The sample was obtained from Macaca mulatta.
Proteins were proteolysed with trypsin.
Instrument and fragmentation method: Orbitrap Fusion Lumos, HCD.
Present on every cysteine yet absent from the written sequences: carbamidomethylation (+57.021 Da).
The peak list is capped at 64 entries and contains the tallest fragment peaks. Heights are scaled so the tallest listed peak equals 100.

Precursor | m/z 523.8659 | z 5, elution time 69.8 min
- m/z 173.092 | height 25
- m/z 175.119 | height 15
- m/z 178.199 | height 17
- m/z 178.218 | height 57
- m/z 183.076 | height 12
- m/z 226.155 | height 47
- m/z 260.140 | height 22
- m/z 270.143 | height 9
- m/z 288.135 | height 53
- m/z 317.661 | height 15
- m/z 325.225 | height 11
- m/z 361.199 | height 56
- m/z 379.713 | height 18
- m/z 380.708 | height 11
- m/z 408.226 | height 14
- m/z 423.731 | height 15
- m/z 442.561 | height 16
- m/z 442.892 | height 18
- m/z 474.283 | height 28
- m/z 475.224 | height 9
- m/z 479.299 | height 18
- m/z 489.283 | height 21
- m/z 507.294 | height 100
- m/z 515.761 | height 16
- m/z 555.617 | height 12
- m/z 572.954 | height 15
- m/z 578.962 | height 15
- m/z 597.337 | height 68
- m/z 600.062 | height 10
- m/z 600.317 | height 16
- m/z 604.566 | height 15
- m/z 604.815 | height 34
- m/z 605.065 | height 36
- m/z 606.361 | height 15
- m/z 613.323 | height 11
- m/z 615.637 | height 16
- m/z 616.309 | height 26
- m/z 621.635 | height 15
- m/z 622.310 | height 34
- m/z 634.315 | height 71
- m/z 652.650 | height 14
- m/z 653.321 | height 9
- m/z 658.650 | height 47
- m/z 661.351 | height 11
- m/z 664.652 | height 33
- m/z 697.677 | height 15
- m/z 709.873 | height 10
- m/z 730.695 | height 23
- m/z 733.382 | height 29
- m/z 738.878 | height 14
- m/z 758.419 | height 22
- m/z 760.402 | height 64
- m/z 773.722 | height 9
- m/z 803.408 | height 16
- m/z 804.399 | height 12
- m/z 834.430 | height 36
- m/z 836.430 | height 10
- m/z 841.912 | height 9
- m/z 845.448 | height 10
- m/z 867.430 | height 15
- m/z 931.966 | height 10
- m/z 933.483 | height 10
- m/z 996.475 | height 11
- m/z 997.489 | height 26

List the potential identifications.
EAPKVVEEQESRVHYTVCIWR (confident, 99%)

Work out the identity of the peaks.
173.092 -> a2, 175.119 -> y1, 183.076 -> b2-H2O, 226.155 -> internal-PK, 270.143 -> a3, 317.661 -> y4^2, 325.225 -> internal-PKV, 361.199 -> y2, 408.226 -> b4-H2O, 474.283 -> y3, 507.294 -> b5-H2O, 606.361 -> b6-H2O, 621.635 -> y14^3, 634.315 -> y4, 664.652 -> y15^3, 697.677 -> y16^3, 730.695 -> y17^3, 733.382 -> y5, 738.878 -> y11^2, 803.408 -> y12^2, 834.430 -> y6, 867.430 -> y13^2, 996.475 -> y15^2, 997.489 -> y7

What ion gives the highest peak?
m/z 507.294 is b5-H2O: the first 5 residues (EAPKV), charge 1+ after loss of water.

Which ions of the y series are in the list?
y1, y2, y3, y4, y5, y6, y7, y11, y12, y13, y14, y15, y16 and y17.

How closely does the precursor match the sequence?
The expected m/z is 523.8665, making the error -1.2 ppm.